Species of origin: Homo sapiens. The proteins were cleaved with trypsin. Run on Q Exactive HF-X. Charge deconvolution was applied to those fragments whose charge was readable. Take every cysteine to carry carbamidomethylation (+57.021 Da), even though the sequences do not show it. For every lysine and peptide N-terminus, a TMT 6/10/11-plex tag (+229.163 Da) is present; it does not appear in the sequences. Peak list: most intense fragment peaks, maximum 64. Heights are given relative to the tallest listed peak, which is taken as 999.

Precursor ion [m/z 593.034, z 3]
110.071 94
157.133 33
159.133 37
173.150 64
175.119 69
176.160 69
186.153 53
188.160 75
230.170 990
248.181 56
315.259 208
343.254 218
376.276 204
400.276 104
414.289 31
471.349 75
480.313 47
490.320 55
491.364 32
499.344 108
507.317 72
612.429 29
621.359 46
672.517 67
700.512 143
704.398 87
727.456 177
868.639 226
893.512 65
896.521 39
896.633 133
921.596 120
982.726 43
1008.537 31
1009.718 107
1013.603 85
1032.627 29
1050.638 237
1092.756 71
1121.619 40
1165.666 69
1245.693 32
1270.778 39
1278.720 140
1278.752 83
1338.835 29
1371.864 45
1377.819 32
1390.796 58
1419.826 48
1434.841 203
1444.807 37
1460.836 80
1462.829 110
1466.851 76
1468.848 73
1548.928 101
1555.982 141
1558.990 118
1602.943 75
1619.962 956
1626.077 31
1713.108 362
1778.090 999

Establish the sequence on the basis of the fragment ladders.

The neutral mass calculated from the precursor m/z 593.034 and charge 3+ is 1776.080 Da.

y series read C-terminus first; origin at water plus a proton (19.018):
y1 376.276: +357.258 = K(+229.16)
y2 507.317: +131.041 = M
y4 921.596: +414.279 = a gap that could be G + K(+229.16)
y5 1050.638: +129.042 = E
y6 1165.666: +115.028 = D
y7 1278.752: +113.086 = L/I
y8 1377.819: +99.067 = V
y9 1434.841: +57.022 = G
Delta (MH+ - last y): 342.25 = L/I with the terminal +229.16

b series | from N-terminus | start H+ (1.007):
b1 343.254: +342.247 = L/I with the terminal +229.16
b2 400.276: +57.022 = G
b3 499.344: +99.068 = V
b4 612.429: +113.085 = L/I
b5 727.456: +115.027 = D
b 1270.778: +543.322 = a gap that could be K(+229.16) + W
Last b ion to whole peptide (MH+, less water): 488.30 = a gap that could be K(+229.16) + M

That gives LGVLDE[414.279]MK; these steps do not settle the rest. Mass does not tell L from I, so L stands for either.

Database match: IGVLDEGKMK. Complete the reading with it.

GK(tmt) weighs 414.279, for the gap of 414.279.
Calculated mass 1776.079 Da; observed 1776.080 Da.

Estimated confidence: 99%
Peak annotations:
- tag ion, 230.170
- a1, 315.259
- b1, 343.254
- y1, 376.276
- b2, 400.276
- a3, 471.349
- b3, 499.344
- y2, 507.317
- b4, 612.429
- b5, 727.456
- y4, 921.596
- y5-H2O, 1032.627
- y5, 1050.638
- y6, 1165.666
- b8, 1270.778
- y7, 1278.752
- y8, 1377.819
- y9, 1434.841